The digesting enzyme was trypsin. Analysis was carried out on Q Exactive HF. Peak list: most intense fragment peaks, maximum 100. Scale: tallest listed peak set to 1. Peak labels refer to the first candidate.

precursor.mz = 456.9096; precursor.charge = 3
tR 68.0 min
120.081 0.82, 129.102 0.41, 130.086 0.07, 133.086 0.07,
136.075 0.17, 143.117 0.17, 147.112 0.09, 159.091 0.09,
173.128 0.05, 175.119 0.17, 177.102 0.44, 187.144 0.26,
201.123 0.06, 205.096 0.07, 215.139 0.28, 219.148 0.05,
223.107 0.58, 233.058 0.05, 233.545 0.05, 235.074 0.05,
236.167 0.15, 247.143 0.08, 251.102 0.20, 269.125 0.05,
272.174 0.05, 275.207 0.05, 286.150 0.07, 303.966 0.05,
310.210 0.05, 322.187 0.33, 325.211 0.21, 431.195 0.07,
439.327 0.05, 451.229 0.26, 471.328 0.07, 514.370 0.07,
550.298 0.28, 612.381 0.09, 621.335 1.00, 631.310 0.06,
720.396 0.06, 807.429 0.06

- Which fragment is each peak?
  621.335 [y5], 120.081 [F immonium], 322.187 [y2], 215.139 [b2], 550.298 [y4], 187.144 [a2], 451.229 [y3], 175.119 [y1], 807.429 [y7], 720.396 [y6], 201.123 [LS internal], 631.310 [b6-H2O], 235.074 [SM(+15.99) internal], 310.210 [b3-H2O], 173.128 [LS-CO internal]

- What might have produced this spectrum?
  LTLSM(+15.99)SVAVEFR (confidence 99%)

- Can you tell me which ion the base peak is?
  What appears at m/z 621.335 is y5, namely the last 5 residues (AVEFR), charge 1+.

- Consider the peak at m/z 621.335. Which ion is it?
  It is y5 at m/z 621.335: the last 5 residues (AVEFR), charge 1+.

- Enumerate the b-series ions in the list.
  b2.